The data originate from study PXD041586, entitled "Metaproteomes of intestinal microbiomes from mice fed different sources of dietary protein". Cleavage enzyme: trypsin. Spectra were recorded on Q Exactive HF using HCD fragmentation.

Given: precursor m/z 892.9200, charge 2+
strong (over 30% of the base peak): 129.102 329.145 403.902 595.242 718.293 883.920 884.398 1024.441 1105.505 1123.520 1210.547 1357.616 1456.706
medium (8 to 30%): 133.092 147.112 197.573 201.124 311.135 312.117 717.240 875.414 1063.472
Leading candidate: QAEVFSVNFAESEEAK, 90%
Mods: none; Formula: C78H117N19O29; Calculated mass: 1783.8265 Da; Share of listed intensity explained: 75%; Measured neutral mass: 1783.825 Da; Specificity: one end was not made by the enzyme
Peaks accounted for:
y1-H2O: 129.102
y1: 147.112
y2-NH3: 201.124
b3-H2O: 311.135
b3-NH3: 312.117
b3: 329.145
b8: 875.414
prec-H2O++: 883.920
prec-NH3++: 884.398
y9: 1024.441
y10-H2O: 1105.505
y10: 1123.520
y11: 1210.547
y12: 1357.616
y13: 1456.706